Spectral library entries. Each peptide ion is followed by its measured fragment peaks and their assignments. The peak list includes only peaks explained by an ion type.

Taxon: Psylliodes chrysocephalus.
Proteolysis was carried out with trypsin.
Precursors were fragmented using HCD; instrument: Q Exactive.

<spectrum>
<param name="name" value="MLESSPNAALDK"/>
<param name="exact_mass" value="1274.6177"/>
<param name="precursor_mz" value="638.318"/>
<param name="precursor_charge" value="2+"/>
<m_z>102.06 104.05 129.10 130.09 147.11 215.14 217.14 243.13 245.13 262.14 283.14 354.18 364.70 374.17 375.22 408.22 446.26 467.26 517.30 563.79 728.39 815.43 902.46 1013.49 1031.50 1144.57</m_z>
<i>2 16 8 2 9 4 100 8 38 7 3 3 6 9 5 3 6 1 3 1 24 10 26 7 32 5</i>
<annotation>"Imm-E" "Imm-M" "y1-H2O" "y1-NH3" "y1" "internal LE-CO" "a2" "internal LE" "b2" "y2" "internal PNA" "internal PNAA" "y7 2+" "b3" "y3" "y8 2+" "y4" "internal PNAAL" "y5" "y11-H2O 2+" "y7" "y8" "y9" "y10-H2O" "y10" "y11"</annotation>
</spectrum>
Match confidence: high, 99%

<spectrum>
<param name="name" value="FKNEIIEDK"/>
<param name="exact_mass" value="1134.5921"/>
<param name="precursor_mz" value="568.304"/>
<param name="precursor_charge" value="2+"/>
<m_z>84.08 86.10 120.08 129.10 130.09 147.11 244.09 244.13 259.14 262.14 276.17 357.18 373.17 390.21 391.18 470.26 485.76 486.26 494.77 504.27 519.26 559.79 617.35 632.34 745.43 746.39 842.43 843.40 860.44 988.53</m_z>
<i>13 5 22 100 4 11 6 2 4 22 18 11 9 4 11 4 1 5 23 11 1 5 8 2 2 7 1 3 42 2</i>
<annotation>"Imm-K-NH3" "Imm-L/I" "Imm-F" "y1-H2O" "y1-NH3" "y1" "internal NE" "y2-H2O" "b2-NH3" "y2" "b2" "internal NEI" "y3-H2O" "b3" "y3" "internal NEII" "y8-H2O 2+" "y4-H2O" "y8 2+" "y4" "b4" "precursor-NH3 2+" "y5" "b5" "b6" "y6" "y7-H2O" "y7-NH3" "y7" "y8"</annotation>
</spectrum>
Match confidence: high, 99%

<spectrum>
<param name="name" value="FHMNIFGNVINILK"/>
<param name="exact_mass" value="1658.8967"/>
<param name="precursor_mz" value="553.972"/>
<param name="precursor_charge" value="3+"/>
<m_z>120.08 129.10 130.09 147.11 172.07 200.14 205.10 228.13 233.16 260.20 261.16 271.14 285.13 327.20 341.22 373.28 416.17 487.32 530.22 548.31 600.41 615.30 643.30 699.47 790.37 813.51 847.39 853.51 870.54 961.42</m_z>
<i>100 20 8 14 5 6 2 15 2 9 3 3 15 2 12 5 10 12 21 6 30 10 31 7 3 5 5 6 14 7</i>
<annotation>"Imm-F" "y1-H2O" "y1-NH3" "y1" "internal GN" "internal NI-CO" "internal FG" "internal NI" "internal IF-CO" "y2" "internal IF" "internal GNV" "b2" "internal NVI" "internal INI" "y3" "b3" "y4" "b4" "precursor-NH3 3+" "y5" "a5" "b5" "y6" "b6" "y7" "b7" "y8-NH3" "y8" "b8"</annotation>
</spectrum>
Match confidence: high, 99%

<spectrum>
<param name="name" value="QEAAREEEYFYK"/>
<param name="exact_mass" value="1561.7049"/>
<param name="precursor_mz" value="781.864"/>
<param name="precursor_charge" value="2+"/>
<m_z>120.08 129.10 130.09 136.08 147.11 292.16 310.18 311.14 457.24 472.21 544.73 553.74 618.27 620.31 653.31 772.85 773.35 814.37 926.38 943.41 1106.47 1225.54 1235.52 1236.52 1253.54 1399.58 1416.60</m_z>
<i>26 22 16 100 30 7 47 5 13 6 8 12 6 8 9 35 61 5 6 20 23 11 4 8 37 6 16</i>
<annotation>"Imm-F" "y1-H2O" "y1-NH3" "Imm-Y" "y1" "y2-H2O" "y2" "b3-H2O" "y3" "b8 2+" "b9-H2O 2+" "b9 2+" "b10-H2O 2+" "y4" "y10 2+" "precursor-H2O 2+" "precursor-NH3 2+" "b7" "b8-NH3" "b8" "b9" "a10" "b10-H2O" "b10-NH3" "b10" "b11-NH3" "b11"</annotation>
</spectrum>
Match confidence: fairly high, 90%